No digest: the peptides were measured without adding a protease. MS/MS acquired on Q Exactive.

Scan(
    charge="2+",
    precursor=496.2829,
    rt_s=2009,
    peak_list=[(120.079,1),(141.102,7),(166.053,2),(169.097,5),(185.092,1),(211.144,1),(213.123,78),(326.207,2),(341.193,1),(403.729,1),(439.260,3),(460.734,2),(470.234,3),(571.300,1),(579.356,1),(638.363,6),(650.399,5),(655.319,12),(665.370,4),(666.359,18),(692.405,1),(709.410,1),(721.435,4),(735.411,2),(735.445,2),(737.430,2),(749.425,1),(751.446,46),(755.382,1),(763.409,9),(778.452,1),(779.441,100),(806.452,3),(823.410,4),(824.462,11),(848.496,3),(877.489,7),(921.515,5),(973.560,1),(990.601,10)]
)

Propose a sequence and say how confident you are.
SPREPVLPP
Conf.: firm
Next best: none found

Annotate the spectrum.
185.092 b2
211.144 int(LP)
213.123 y2
326.207 y3
341.193 b3
470.234 b4
638.363 a6
666.359 b6
692.405 int(PREPVL)
751.446 a7
779.441 b7